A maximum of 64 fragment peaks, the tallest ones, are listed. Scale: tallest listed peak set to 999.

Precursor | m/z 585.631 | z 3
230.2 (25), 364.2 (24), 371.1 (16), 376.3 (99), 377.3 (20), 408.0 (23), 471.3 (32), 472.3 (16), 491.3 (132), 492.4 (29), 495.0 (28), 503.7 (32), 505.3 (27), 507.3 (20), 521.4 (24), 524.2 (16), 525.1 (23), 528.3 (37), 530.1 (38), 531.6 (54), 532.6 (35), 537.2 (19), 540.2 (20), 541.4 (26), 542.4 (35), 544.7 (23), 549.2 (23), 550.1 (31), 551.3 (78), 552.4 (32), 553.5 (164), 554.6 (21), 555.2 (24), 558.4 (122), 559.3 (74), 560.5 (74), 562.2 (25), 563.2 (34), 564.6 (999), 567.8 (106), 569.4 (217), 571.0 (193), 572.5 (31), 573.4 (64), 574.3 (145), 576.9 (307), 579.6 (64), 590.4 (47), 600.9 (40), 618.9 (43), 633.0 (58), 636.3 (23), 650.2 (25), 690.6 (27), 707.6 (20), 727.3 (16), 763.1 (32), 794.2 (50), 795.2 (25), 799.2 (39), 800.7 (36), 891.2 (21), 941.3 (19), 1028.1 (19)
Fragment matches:
| m/z | ion |
|---|---|
| 376.3 | y1 |
| 377.3 | y1 13C |
| 408.0 | y5(2+) |
| 491.3 | y2 |
| 492.4 | y2 13C |
| 507.3 | b2 |
| 560.5 | y8(2+) |
| 574.3 | b8-H2O(2+) |
| 590.4 | y3 |
| 633.0 | b9(2+) |
| 636.3 | b3 |
Best candidate: [TMT6plex]-NYEASM[Oxidation]SHVDK[TMT6plex] (99%)
Elemental formula: C69[13C]8H121N17[15N]2O25S
Monoisotopic mass: 1753.8711 Da
Share of listed intensity explained: 16%
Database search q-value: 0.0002
Protein's organism: Homo sapiens
Residues whose order the peaks leave open: N1-Y2, A4-M6, S7-H8

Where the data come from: Sample from Homo sapiens. The sample: run type: fraction series; material: hiPSC-derived pancreatic endocrine cells and adult pancreatic islets (mixed in TMT pool); extract: basic pH reversed-phase peptide fraction. The peptides result from digestion with trypsin. These are CID spectra acquired on Orbitrap Fusion. Fragment tolerance: 0.5 m/z.